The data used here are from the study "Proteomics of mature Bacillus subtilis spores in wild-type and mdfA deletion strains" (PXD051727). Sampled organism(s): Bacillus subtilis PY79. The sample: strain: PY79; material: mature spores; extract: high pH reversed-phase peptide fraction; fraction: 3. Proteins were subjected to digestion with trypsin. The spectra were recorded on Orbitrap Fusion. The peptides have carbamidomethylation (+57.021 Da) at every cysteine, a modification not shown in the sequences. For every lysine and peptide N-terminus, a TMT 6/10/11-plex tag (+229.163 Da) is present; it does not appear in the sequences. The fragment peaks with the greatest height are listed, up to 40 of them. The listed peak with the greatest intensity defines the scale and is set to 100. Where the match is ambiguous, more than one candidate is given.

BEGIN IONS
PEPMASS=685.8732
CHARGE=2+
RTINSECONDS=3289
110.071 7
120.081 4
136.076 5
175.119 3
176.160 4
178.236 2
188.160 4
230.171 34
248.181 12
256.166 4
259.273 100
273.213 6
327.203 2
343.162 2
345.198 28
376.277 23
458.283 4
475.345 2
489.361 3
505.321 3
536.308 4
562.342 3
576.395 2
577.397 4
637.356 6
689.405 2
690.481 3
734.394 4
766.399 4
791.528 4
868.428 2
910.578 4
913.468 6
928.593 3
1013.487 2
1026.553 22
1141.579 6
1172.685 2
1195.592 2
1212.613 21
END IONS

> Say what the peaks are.
120.081 imm. F, 230.171 intact tag, 345.198 b1, 376.277 y1, 458.283 b2, 536.308 y2, 637.356 y3, 734.394 b4, 766.399 y4, 913.468 y5, 1026.553 y6

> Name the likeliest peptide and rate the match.
1. N[Deamidated]LFETCK (0.99)

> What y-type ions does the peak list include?
y1, y2, y3, y4, y5 and y6.

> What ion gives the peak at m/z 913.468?
The identity of the m/z 913.468 peak is y5: the last 5 residues (FETCK), charge 1+.